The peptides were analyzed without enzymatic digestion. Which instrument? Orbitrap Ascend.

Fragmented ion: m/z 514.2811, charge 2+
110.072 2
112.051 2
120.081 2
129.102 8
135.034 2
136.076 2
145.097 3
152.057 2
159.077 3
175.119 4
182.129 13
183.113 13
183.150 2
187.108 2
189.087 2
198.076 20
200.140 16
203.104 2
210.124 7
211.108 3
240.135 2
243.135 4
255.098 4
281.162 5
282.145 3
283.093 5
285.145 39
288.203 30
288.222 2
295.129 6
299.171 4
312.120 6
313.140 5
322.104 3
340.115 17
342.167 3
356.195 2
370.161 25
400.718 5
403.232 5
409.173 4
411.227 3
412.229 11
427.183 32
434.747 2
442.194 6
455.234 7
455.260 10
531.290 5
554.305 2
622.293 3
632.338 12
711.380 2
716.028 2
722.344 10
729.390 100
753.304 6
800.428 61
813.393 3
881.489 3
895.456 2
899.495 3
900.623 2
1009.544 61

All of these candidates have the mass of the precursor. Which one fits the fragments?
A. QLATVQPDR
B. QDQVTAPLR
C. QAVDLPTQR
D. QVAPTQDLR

Answer: D, QVAPTQDLR. Tally of matched b and y ions: 2 for A, 3 for B, 4 for C and 10 for D.

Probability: 99%
Annotation: 175.119 is y1 | 200.140 is a2 | 210.124 is b2-H2O | 211.108 is b2-NH3 | 281.162 is b3-H2O | 282.145 is b3-NH3 | 288.203 is y2 | 299.171 is b3 | 356.195 is y6-H2O²⁺ | 400.718 is y7²⁺ | 403.232 is y3 | 442.194 is int(PTQD) | 531.290 is y4 | 632.338 is y5 | 711.380 is y6-H2O | 722.344 is b7-H2O | 729.390 is y6 | 800.428 is y7 | 881.489 is y8-H2O | 899.495 is y8